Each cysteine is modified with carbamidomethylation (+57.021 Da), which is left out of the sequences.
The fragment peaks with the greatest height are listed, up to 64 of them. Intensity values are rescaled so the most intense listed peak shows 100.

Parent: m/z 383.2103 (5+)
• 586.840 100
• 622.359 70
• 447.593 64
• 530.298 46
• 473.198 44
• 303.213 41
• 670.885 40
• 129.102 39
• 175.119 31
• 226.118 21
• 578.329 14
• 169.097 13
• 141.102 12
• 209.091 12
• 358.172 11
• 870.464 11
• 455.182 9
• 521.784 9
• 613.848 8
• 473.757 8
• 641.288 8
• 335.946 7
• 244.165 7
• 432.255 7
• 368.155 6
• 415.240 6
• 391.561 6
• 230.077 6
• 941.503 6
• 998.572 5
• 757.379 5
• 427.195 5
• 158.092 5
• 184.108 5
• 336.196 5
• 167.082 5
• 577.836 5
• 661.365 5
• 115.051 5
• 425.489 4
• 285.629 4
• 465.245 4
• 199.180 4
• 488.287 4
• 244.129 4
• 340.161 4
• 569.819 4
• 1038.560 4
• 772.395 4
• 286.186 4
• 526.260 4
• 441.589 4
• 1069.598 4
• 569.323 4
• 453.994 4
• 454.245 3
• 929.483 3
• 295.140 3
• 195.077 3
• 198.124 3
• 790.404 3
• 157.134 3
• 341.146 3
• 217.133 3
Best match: VDKGGDPALIRETQEKR (very high)
Modified residues: none
Formula: C80H138N26O28
Calculated monoisotopic mass: 1911.0174 Da
Precursor error: -1.2 ppm
Explained intensity: 67%
Cleavages seen: 10 of 16
Protein match: Serine--tRNA ligase, cytoplasmic (SARS1, P49591)
Protein's organism: Homo sapiens
Measured neutral mass: 1911.015 Da
Order not shown by the fragments: V1-D6, T13-Q14
Labelled peaks:
mz,ion
115.051,int(GG)
141.102,int(PA-CO)
158.092,y1-NH3
169.097,int(PA)
175.119,y1
230.077,int(GGD)
244.129,int(DK)
286.186,y2-NH3
303.213,y2
341.146,int(GDPA)
358.172,int(DKGG)
391.561,y9+++
415.240,y10+++
432.255,y3
447.593,y11+++
465.245,y7-NH3++
473.757,y7++
521.784,y8-NH3++
530.298,y8++
577.836,y9-H2O++
578.329,y9-NH3++
586.840,y9++
613.848,y10-NH3++
622.359,y10++
661.365,y5
670.885,y11++
772.395,y6-H2O
790.404,y6
929.483,y7-NH3

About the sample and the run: organism=Homo sapiens. Proteolysis: trypsin. Fragment ions were generated by HCD.